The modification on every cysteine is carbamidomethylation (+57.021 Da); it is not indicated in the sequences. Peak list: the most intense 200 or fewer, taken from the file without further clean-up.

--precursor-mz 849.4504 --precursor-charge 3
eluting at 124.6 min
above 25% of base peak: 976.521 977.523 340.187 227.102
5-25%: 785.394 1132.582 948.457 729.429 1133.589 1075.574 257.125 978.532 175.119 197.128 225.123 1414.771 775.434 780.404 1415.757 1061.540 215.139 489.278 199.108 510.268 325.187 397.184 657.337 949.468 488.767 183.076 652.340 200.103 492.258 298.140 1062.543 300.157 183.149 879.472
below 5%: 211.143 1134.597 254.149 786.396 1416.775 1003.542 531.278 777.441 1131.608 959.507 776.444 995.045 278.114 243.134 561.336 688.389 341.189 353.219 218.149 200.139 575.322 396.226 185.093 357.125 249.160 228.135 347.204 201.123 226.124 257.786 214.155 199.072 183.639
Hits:
- SAHTLFQYIAPELVPVQYGGLSR (confidence 99%)
Modified residues: none | Elemental formula: C118H180N30O33 | Theoretical neutral mass: 2545.3329 Da | Mass error: -1.4 ppm | Share of listed intensity explained: 77% | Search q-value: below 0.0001 | Species: Glycine max | Neutral mass: 2545.329 Da | Stretches of unproven order: S1-T4, P11-V14, G19-S22
Peak assignments: 976.521 y9 | 977.523 y9 M+1 | 340.187 PEL internal | 227.102 PE internal | 785.394 b7 | 1132.582 b10 | 948.457 b8 | 1133.589 b10 M+1 | 978.532 y9 M+2 | 175.119 y1 | 197.128 VP internal | 225.123 EL-H2O internal | 1414.771 y13 | 780.404 y7 | 1061.540 b9 | 215.139 TL internal | 489.278 y5 | 199.108 PE-CO internal | 510.268 b5 | 325.187 PVQ internal | 397.184 b4 | 657.337 b6 | 949.468 b8 M+1 | 488.767 y9++ | 652.340 y6 | 492.258 b5-H2O | 298.140 APE internal | 1062.543 b9 M+1 | 879.472 y8 | 1134.597 b10 M+2 | 786.396 b7 M+1 | 531.278 b9++ | 278.114 YGG internal | 243.134 EL internal | 341.189 PEL internal M+1 | 200.139 VQ-CO internal | 228.135 VQ internal | 201.123 LS internal | 226.124 EL-H2O internal M+1

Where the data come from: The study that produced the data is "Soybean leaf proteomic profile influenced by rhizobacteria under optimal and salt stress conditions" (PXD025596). The analysed material came from Glycine max. Experimental condition: material: leaf; setting: growth chamber, vermiculite; time: 28 days after planting. Cleavage enzyme: trypsin. The mass spectrometer used for acquisition was Q Exactive HF.